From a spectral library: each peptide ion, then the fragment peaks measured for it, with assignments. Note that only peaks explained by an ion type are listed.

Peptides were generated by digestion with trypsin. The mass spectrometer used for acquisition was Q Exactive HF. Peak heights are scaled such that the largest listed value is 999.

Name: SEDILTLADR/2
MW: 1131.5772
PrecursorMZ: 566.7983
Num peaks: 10
332.110 999 b3
361.183 434 y3
445.201 302 b4
474.272 236 y4
540.263 200 b5-18
558.281 235 b5
575.307 680 y5
688.390 513 y6
801.480 335 y7
916.520 825 y8
Confidence in the match: 0.99

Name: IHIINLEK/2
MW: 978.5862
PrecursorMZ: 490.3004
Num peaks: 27
110.071 51 imm H
129.102 27 y1-18
147.112 25 y1
223.155 113 a2
227.177 13 int II
251.150 367 b2
258.140 35 y2-18
276.155 33 y2
341.218 102 int IIN
346.225 16 b3-18
357.177 21 int NLE
364.234 161 b3
389.237 27 y3
433.758 472 y7^2
454.303 26 int IINL
477.312 25 b4
478.281 43 int HIIN
486.248 23 y4-17
503.285 79 y4
563.363 13 a5
591.371 73 b5
598.351 16 y5-18
616.369 301 y5
704.454 44 b6
729.455 999 y6
833.497 46 b7
866.513 82 y7
Confidence in the match: 0.99

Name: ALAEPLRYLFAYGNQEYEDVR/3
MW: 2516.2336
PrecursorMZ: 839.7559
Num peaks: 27
136.074 260 imm Y
157.132 142 a2
256.169 138 b3
274.185 843 y2
389.212 188 y3
518.260 272 y4
681.321 821 y5
810.364 370 y6
914.495 218 b8
921.410 236 y7-17
938.429 320 y7
1027.607 438 b9
1035.433 169 y8-17
1052.475 249 y8
1067.013 369 y17^2
1092.447 180 y9-17
1109.491 999 y9
1122.542 156 b19^2
1131.544 189 y18^2
1167.074 419 y19^2
1174.654 399 b10
1245.704 682 b11
1255.542 157 y10-17
1272.555 369 y10
1343.563 218 y11
1380.770 196 a12
1408.753 228 b12
Confidence in the match: 0.99